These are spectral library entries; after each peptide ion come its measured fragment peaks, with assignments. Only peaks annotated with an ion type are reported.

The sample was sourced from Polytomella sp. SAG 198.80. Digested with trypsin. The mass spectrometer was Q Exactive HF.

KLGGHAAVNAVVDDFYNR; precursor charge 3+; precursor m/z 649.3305
110.071 3 imm H
120.080 6 imm F
136.075 8 imm Y
158.091 2 y1-NH3
175.118 10 y1
242.149 2 int(AAV)
272.132 1 y2-NH3
282.663 2 b6^2
300.153 2 y4^2
318.183 4 b7^2
339.201 2 b4-NH3
367.716 2 b8^2
378.127 3 int(DDF)
416.227 3 b9-NH3^2
424.735 19 b9^2
451.742 3 b10-NH3^2
460.256 15 b10^2
599.287 35 y4
635.357 7 b7
714.312 41 y5
734.414 8 b8
829.331 57 y6
919.497 20 b10
928.401 100 y7
Match confidence: high, 99%

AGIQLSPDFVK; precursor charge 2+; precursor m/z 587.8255
101.071 2 a2
120.081 2 imm F
130.086 1 y1-NH3
143.117 3 int(GI-CO)
147.112 4 y1
171.113 2 int(GI)
213.086 6 int(PD)
214.154 4 a3
235.107 1 int(DF-CO)
242.149 18 b3
246.181 5 y2
263.102 2 int(DF)
282.107 2 int(SPD-H2O)
299.171 3 int(GIQ)
300.119 7 int(SPD)
303.169 3 y5^2
329.182 3 int(QLS)
346.687 3 y6^2
353.181 3 b4-NH3
360.153 25 int(PDF)
370.208 8 b4
393.248 22 y3
447.185 20 int(SPDF)
458.247 21 y8-H2O^2
459.222 12 int(PDFV)
508.278 11 y4
605.326 88 y5
674.351 12 y6-H2O
692.358 100 y6
805.441 100 y7
916.475 82 y8-NH3
933.496 31 y8
Match confidence: high, 99%

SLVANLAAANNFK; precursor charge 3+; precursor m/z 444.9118
120.080 12 imm F
129.102 7 y1-H2O
130.086 4 y1-NH3
147.112 6 y1
173.127 20 a2
201.123 10 b2
214.118 2 int(AAA)
282.180 5 b3-H2O
285.156 11 int(VAN)
294.179 6 y2
300.128 2 int(ANN)
300.190 11 b3
391.194 6 y3-NH3
408.221 6 y3
485.268 9 b5
505.236 9 y4-NH3
522.265 13 y4
581.328 11 b6-NH3
593.300 33 y5
598.351 14 b6
664.336 100 y6
735.371 30 y7
Match confidence: high, 99%

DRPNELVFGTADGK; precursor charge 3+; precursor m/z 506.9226
102.055 3 imm E
120.081 18 imm F
129.102 23 y1-H2O
130.086 7 y1-NH3
147.113 12 y1
204.134 9 y2
319.161 9 y3
483.229 10 b4
491.245 10 y5
548.266 42 y6
584.278 16 a5
612.270 100 b5
695.334 60 y7
697.360 22 a6
725.356 72 b6
794.410 14 y8
796.425 28 a7
824.417 33 b7
Match confidence: high, 99%